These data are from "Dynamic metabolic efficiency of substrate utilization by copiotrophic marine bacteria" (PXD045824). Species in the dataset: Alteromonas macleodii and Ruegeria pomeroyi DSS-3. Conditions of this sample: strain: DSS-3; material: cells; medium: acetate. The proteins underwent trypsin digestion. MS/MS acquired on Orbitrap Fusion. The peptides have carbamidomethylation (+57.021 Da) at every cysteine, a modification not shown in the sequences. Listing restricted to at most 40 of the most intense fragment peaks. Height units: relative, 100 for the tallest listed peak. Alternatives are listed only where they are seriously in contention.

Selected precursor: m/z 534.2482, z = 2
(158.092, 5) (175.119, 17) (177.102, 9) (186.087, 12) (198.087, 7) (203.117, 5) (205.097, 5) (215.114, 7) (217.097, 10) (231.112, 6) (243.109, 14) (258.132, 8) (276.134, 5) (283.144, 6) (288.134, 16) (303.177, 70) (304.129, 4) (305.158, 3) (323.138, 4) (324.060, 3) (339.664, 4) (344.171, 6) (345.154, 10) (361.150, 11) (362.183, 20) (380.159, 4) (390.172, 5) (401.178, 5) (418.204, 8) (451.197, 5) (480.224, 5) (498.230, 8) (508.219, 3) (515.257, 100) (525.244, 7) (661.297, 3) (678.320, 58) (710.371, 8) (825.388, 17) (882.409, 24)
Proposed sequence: GGAGFYPDGAR
Confidence in the match: 0.99
PTMs: none; Formula: C47H66N14O15; Monoisotopic mass: 1066.4832 Da; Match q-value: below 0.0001; Taxon: Ruegeria pomeroyi; Observed mass: 1066.482 Da; Order not fixed by the main ion series: G1-A3, G9-A10
Ion assignments:
158.092,a3
175.119,y1
177.102,internal-GF-CO
186.087,b3
205.097,internal-GF
215.114,a4
243.109,b4
258.132,y5++
276.134,internal-AGF
303.177,y3
339.664,y6++
401.178,y4-NH3
418.204,y4
498.230,y5-NH3
515.257,y5
525.244,precursor-H2O++
661.297,y6-NH3
678.320,y6
825.388,y7
882.409,y8